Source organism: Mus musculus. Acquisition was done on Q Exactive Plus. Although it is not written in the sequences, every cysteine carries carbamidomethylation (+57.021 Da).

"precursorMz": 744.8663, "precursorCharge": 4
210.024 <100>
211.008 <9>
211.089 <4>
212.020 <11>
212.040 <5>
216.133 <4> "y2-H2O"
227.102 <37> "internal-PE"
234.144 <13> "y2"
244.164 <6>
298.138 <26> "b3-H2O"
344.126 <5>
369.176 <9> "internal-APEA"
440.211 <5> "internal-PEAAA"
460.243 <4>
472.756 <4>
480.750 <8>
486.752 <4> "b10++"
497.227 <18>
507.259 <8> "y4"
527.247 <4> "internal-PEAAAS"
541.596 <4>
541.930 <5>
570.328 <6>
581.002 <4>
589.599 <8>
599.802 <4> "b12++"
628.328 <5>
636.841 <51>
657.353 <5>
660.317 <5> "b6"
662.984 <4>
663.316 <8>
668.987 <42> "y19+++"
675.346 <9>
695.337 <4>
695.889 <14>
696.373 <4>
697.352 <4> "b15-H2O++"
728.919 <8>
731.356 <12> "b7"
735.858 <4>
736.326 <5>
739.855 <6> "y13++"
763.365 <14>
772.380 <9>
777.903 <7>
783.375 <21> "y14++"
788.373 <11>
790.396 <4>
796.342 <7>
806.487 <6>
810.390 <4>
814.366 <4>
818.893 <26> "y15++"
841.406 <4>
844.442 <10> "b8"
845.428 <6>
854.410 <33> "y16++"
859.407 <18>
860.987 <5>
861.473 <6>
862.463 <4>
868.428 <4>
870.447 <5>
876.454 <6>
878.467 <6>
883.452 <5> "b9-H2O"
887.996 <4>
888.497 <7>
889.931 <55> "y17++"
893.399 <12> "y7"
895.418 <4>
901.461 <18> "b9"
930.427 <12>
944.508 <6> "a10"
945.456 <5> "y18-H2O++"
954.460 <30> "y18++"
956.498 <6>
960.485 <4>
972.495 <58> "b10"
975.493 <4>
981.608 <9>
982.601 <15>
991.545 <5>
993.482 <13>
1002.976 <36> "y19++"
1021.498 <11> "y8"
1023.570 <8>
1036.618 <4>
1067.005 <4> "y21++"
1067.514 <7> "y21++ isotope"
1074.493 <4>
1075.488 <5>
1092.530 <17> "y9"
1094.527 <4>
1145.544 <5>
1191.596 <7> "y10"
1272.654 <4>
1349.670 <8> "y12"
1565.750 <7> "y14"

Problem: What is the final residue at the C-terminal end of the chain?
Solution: Lysine (K).

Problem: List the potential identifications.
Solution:
1. LSDSKEALGAPEAAASEGTVAKEQECISK [99%]

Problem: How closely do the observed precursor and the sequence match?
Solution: theoretical_mz=744.8671; error=-1.1 ppm.

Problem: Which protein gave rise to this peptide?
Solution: Small subunit processome component 20 homolog (Utp20, Q5XG71), residues 1732 to 1760.